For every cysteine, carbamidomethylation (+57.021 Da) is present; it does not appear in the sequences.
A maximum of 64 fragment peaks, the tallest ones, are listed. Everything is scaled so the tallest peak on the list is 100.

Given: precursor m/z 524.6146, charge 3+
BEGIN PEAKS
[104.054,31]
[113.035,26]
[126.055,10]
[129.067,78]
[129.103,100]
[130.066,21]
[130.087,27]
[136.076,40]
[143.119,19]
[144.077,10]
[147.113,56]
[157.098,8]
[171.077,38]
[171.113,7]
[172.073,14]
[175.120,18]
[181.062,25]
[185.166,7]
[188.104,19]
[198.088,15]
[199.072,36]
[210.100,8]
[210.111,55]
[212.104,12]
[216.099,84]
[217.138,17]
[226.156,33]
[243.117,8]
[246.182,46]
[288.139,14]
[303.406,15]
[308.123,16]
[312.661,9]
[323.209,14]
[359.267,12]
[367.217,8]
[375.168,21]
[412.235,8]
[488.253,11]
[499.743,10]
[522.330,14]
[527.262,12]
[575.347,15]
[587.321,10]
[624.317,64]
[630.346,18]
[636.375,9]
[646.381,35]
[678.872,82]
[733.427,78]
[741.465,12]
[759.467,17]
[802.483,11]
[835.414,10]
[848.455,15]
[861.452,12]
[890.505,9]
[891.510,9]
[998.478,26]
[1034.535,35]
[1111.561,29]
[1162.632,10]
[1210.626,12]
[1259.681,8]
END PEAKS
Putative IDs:
#1 TNPPKWDPNYIVK - 0.99
Modifications: none; Molecular formula: C74H110N18O20; Calculated mass: 1570.8144 Da; Intensity explained: 55%; Backbone bonds with an ion: 11 of 12; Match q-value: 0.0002; Observed mass: 1570.822 Da; Specificity: one end was not made by the enzyme
Marked peaks: 147.113 (y(1)+ +K); 246.182 (y(2)+ +V); 359.267 (y(3)+ +I); 522.330 (y(4)+ +Y); 636.375 (y(5)+ +N); 733.427 (y(6)+ +P); 367.217 (y(6)++); 848.455 (y(7)+ +D); 1034.535 (y(8)+ +W); 1162.632 (y(9)+ +K); 1259.681 (y(10)+ +P); 630.346 (y(10)++); 678.872 (y(11)++ +P); 216.099 (b(2)+ +TN); 129.103 (y(1)-H2O+); 130.087 (y(1)-NH3+); 198.088 (b(2)-H2O+); 199.072 (b(2)-NH3+); 188.104 (a(2)+); 323.209 (internal-PPK); 375.168 (internal-PNY); 412.235 (internal-PKW); 488.253 (internal-PNYI); 527.262 (internal-PKWD); 587.321 (internal-PNYIV); 624.317 (internal-PPKWD); 136.076 (imm. Y)

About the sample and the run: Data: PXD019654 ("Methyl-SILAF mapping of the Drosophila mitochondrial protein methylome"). Derived from Drosophila melanogaster. Proteins were digested with trypsin. How were the ions fragmented? By HCD.